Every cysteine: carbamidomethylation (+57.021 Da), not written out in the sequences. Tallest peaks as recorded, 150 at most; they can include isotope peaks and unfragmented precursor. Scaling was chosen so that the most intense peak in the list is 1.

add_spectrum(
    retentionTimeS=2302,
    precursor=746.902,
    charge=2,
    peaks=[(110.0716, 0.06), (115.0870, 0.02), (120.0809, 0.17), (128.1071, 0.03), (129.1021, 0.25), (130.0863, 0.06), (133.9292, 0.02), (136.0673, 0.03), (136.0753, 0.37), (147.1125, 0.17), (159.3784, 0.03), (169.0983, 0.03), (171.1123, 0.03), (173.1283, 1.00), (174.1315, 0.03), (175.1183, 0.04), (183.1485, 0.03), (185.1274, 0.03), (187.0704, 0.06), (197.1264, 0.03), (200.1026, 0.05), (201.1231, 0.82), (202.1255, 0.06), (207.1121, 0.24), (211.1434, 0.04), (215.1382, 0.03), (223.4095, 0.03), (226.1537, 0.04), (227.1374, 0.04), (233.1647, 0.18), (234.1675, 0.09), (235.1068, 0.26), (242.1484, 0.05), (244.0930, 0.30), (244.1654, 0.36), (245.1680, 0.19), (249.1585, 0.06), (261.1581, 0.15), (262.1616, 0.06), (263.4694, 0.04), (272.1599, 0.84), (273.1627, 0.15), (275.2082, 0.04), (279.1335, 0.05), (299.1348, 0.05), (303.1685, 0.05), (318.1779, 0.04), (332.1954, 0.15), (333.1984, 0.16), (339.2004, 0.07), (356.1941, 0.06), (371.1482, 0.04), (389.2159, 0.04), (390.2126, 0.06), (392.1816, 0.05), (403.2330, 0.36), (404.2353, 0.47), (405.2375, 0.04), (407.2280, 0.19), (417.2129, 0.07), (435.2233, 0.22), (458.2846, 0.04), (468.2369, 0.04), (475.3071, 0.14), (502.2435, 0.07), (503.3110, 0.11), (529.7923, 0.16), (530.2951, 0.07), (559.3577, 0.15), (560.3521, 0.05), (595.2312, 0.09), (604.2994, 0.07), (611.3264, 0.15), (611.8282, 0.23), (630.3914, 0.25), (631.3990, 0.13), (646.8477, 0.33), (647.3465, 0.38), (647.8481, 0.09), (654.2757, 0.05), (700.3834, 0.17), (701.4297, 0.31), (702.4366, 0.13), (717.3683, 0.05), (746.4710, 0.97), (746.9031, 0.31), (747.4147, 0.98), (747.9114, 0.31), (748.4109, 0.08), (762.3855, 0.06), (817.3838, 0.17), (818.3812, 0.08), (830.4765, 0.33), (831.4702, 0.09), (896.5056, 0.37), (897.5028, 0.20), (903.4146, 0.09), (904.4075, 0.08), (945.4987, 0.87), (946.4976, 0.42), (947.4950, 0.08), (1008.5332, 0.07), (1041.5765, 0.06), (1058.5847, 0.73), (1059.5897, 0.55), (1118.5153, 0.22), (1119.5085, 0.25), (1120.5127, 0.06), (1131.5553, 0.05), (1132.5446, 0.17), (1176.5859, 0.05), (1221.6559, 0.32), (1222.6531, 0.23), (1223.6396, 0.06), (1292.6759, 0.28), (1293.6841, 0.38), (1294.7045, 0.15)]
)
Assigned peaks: 147.1125 (y1) | 275.2082 (y2) | 559.3577 (y5) | 630.3914 (y6) | 701.4297 (y7) | 830.4765 (y8) | 945.4987 (y9) | 1058.5847 (y10) | 529.7923 (y10²⁺) | 1221.6559 (y11) | 611.3264 (y11²⁺) | 1292.6759 (y12) | 646.8477 (y12²⁺) | 201.1231 (b2) | 272.1599 (b3) | 435.2233 (b4) | 129.1021 (y1-H2O) | 130.0863 (y1-NH3) | 407.2280 (y8-NH3²⁺) | 417.2129 (b4-H2O) | 173.1283 (a2) | 244.1654 (a3) | 746.9031 (prec²⁺) | 185.1274 (int(IA)) | 200.1026 (int(AAG)) | 207.1121 (int(AY-CO)) | 235.1068 (int(AY)) | 356.1941 (int(AGNL)) | 392.1816 (int(YLD)) | 136.0753 (Imm-Y) | 174.1315 (a2+i) | 202.1255 (b2+i) | 273.1627 (b3+i) | 530.2951 (y10²⁺+i) | 631.3990 (y6+i) | 647.3465 (y12²⁺+i) | 647.8481 (y12²⁺+2i) | 702.4366 (y7+i) | 946.4976 (y9+i) | 947.4950 (y9+2i) | 1059.5897 (y10+i) | 1222.6531 (y11+i) | 1293.6841 (y12+i)
Candidate: SIAYLDEAAGNLKK
Confidence in the match: firm, 99%
Mods: none; Explained intensity: 56%; Bonds covered: 10 of 13

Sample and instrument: Source organism: Homo sapiens. Precursors were fragmented using HCD.